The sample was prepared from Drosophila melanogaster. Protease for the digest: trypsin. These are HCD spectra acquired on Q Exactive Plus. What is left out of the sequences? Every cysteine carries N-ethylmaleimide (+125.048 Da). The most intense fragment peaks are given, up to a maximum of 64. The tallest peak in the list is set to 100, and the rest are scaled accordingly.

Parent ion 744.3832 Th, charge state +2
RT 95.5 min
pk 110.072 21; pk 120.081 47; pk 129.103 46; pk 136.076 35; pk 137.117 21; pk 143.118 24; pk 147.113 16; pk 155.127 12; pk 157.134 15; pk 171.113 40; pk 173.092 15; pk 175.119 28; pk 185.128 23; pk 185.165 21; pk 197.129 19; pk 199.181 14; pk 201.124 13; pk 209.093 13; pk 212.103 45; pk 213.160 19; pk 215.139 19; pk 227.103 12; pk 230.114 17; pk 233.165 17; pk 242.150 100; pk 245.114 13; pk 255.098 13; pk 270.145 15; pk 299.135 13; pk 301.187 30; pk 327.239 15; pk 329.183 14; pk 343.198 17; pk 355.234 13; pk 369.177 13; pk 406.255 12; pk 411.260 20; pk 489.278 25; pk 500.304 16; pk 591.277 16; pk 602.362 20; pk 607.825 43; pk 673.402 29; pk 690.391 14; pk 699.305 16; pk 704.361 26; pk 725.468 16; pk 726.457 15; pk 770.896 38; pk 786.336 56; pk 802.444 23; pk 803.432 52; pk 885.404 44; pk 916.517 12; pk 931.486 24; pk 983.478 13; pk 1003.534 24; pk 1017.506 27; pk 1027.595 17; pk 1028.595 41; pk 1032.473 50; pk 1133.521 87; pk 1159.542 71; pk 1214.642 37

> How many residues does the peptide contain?
Its length is 14 residues.

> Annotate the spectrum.
155.127 y1 +K[Label:13C(6)15N(2)] | 699.305 y6 | 786.336 y7 +S | 885.404 y8 +V | 1032.473 y9 +F | 1133.521 y10 +T | 171.113 b2 +GL | 242.150 b3 +A | 355.234 b4 +I | 137.117 y1-H2O | 143.118 a2 | 327.239 a4 | 120.081 F immonium

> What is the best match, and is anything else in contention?
GLAITFVSDENDAK[Label:13C(6)15N(2)]
Probability: 90%
Alternatives: -